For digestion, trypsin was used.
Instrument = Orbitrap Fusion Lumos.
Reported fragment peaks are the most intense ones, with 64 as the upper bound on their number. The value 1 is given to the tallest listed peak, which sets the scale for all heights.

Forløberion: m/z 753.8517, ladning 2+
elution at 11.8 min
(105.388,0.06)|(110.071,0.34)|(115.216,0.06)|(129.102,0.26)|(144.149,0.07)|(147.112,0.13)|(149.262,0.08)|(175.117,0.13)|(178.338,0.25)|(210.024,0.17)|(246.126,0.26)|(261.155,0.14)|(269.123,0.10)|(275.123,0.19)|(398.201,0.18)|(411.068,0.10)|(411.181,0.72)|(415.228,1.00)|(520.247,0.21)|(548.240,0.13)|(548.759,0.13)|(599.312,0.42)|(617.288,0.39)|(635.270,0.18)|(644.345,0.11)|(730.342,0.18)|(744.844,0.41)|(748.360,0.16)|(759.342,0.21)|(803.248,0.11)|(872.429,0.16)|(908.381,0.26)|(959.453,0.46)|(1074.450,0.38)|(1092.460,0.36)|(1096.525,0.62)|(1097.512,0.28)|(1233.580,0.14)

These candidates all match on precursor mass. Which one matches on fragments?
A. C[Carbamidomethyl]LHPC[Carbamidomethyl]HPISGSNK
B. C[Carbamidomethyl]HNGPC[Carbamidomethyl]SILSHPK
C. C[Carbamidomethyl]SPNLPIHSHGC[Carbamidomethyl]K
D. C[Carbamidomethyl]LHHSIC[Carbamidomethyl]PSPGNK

D fits best.

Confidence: high, 99%
Peaks accounted for:
y4	415.23
b3	411.18
y10	1096.53
y9	959.45
y6	599.31
precursor-H2O²⁺	744.84
y11²⁺	617.29
b9-H2O	1074.45
b9	1092.46
immonium H	110.07
y1-H2O	129.10
b7	908.38
a2	246.13
y7	759.34
internal-HH	275.12
b6-H2O	730.34
b5	635.27
y4-NH3	398.20
b6	748.36
y8	872.43
y2	261.16
y11	1233.58
y10²⁺	548.76
y1	147.11
b4	548.24
internal-PGN	269.12